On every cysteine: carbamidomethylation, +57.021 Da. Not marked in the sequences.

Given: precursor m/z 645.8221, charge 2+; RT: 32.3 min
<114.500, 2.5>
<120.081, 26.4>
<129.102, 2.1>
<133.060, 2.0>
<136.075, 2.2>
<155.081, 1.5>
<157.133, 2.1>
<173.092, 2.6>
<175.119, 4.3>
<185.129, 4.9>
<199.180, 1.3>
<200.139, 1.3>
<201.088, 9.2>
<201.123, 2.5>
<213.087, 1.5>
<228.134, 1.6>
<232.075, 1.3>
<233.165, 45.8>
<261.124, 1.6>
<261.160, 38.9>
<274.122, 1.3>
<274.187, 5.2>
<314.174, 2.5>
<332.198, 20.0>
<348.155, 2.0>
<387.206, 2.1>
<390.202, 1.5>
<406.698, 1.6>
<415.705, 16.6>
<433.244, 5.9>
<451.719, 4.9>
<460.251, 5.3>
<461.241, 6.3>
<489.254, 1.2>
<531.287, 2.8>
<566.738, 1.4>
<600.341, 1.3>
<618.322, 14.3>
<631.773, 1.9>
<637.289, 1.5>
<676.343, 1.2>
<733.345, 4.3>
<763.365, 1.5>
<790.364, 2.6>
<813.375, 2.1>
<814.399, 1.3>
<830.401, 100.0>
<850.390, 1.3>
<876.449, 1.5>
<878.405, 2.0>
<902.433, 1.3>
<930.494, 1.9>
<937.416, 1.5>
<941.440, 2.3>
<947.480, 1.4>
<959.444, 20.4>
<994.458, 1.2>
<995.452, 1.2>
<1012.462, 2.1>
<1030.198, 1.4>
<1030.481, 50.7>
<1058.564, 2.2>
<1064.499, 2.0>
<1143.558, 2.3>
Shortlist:
1. FLAEPDSAGEVR - 0.99
Chemical formula: C56H87N15O20
Calculated monoisotopic mass: 1289.6252 Da
Species: Mus musculus
Precursor neutral mass: 1289.630 Da
Residues the ladder does not order: G9-E10
Ion assignments:
| m/z | ion |
|---|---|
| 120.081 | imm F |
| 157.133 | internal LA-CO |
| 173.092 | internal AE-CO |
| 175.119 | y1 |
| 185.129 | internal LA |
| 201.088 | internal AE |
| 213.087 | internal PD |
| 233.165 | a2 |
| 261.160 | b2 |
| 274.187 | y2 |
| 314.174 | internal LAE |
| 332.198 | b3 |
| 406.698 | y8-H2O++ |
| 415.705 | y8++ |
| 433.244 | a4 |
| 460.251 | y4 |
| 461.241 | b4 |
| 531.287 | y5 |
| 618.322 | y6 |
| 733.345 | y7 |
| 813.375 | b8-H2O |
| 830.401 | y8 |
| 941.440 | y9-H2O |
| 959.444 | y9 |
| 1012.462 | y10-H2O |
| 1030.481 | y10 |
| 1143.558 | y11 |

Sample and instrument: The material is from Mus musculus. Sample conditions: material: primary myoblasts; genotype: floxed control (Tnf flox); time: 2 days differentiation; extract: cytoplasmic protein fraction. The digestion used trypsin. Fragmentation by HCD; spectra measured on Orbitrap Exploris 480.